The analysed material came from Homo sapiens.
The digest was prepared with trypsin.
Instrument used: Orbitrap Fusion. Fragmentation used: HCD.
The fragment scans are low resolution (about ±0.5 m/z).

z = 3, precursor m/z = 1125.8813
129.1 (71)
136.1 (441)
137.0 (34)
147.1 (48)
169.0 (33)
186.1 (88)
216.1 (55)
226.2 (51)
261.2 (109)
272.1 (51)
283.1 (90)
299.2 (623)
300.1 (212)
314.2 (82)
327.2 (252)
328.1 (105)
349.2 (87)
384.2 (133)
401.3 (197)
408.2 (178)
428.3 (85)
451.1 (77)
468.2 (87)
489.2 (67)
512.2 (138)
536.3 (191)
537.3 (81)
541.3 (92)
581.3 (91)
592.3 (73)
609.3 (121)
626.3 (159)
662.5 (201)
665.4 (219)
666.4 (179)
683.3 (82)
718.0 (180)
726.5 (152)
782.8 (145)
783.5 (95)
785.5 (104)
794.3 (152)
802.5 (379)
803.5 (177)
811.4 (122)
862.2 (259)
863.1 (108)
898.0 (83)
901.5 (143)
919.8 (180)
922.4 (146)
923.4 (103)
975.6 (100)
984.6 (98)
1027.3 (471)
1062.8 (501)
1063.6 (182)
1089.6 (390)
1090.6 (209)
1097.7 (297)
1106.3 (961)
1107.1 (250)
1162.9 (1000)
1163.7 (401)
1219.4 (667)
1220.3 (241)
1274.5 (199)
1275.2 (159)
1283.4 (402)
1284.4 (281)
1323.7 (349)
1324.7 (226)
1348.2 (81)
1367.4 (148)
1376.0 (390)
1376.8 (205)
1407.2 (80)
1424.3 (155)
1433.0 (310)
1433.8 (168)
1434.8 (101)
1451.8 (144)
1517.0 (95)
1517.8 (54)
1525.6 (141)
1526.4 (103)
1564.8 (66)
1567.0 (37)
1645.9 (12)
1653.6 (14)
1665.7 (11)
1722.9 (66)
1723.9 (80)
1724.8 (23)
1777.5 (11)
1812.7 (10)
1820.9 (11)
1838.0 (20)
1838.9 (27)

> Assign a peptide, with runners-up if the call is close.
1. YYGQNGQQILSASQDGTLQSFSTVHEKFNK (confident, 99%)

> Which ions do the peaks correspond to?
[(1162.9, "y21^2"), (1106.3, "y20^2"), (1219.4, "y22^2"), (299.2, "a2"), (1062.8, "y19^2"), (1027.3, "y18^2 or b19^2"), (136.1, "Imm-Y"), (1283.4, "y23^2"), (1089.6, "y9"), (1376.0, "y25^2"), (802.5, "y6"), (1323.7, "y11 or b12"), (1433.0, "y26^2"), (862.2, "y15^2"), (327.2, "b2"), (665.4, "y5 or b6-18"), (1090.6, "y9 M+1"), (662.5, "y11^2 or b12^2"), (536.3, "y4"), (919.8, "y16^2"), (408.2, "y3"), (803.5, "y6 M+1"), (626.3, "b5"), (794.3, "b7-17"), (726.5, "y12^2"), (922.4, "b8-17"), (1451.8, "y12"), (901.5, "y7"), (1525.6, "y28^2"), (512.2, "b4"), (384.2, "b3"), (811.4, "b7"), (609.3, "b5-17"), (261.2, "y2"), (785.5, "y6-17"), (923.4, "b8-17 M+1"), (984.6, "y8-18"), (683.3, "b6"), (537.3, "y4 M+1"), (1723.9, "y15 M+1"), (451.1, "y7^2"), (129.1, "y1-18"), (1722.9, "y15"), (1564.8, "y13"), (147.1, "y1"), (1838.9, "y16 M+1"), (1838.0, "y16")]

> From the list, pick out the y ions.
y1, y2, y3, y4, y6, y7, y9, y12, y13, y15, y16, y19, y20, y21, y22, y23, y25, y26 and y28.

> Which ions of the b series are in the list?
b2, b3, b4, b5, b6 and b7.